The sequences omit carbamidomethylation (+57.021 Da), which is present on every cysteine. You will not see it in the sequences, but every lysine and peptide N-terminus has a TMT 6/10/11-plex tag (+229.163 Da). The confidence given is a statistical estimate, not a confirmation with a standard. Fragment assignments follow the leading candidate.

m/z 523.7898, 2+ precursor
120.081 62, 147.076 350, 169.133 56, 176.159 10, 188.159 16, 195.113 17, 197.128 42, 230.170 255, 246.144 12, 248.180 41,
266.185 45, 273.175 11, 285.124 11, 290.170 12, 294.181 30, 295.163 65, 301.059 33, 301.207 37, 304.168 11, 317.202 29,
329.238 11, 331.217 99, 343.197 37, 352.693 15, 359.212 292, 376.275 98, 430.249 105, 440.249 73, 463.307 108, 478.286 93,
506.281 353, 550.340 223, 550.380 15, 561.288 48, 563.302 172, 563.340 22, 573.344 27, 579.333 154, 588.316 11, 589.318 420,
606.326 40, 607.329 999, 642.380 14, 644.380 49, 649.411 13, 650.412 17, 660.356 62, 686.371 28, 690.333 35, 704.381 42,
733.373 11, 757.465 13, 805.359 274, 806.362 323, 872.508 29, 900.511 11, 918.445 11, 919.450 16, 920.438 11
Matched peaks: b_3 at 607.329 | b_3-H2O at 589.318 | b_2 at 506.281 | y_1 at 147.076 | b_1 at 359.212 | intact tag at 230.170 | a_3 at 579.333 | a_1 at 331.217 | a_2 at 478.286 | y_4 at 440.249 | imm(F) at 120.081 | internal PV-CO at 169.133 | internal PV at 197.128 | b_4 at 704.381 | y_3 at 343.197 | internal PPV at 294.181 | b_4-H2O at 686.371 | internal PP at 195.113 | y_2 at 246.144
Peptide call: EFTPPVQ (high)
Mods: only the fixed ones; Calculated monoisotopic mass: 1045.5647 Da; Matched intensity: 62%; Protein match: Hemoglobin subunit beta (HBB, P68871); Taxon: Homo sapiens; Precursor neutral mass: 1045.565 Da; Order not fixed by the main ion series: none

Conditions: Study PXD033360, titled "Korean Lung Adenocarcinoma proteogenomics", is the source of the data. Sample source (organism): Homo sapiens. Sample conditions: material: lung tissue; clinical group: never-smoker lung adenocarcinoma without EGFR or ALK alteration; extract: tryptic peptides, high-pH reversed-phase fraction, global proteome; fraction: 5. Digestion protease: trypsin. Data were collected with HCD fragmentation on Q Exactive.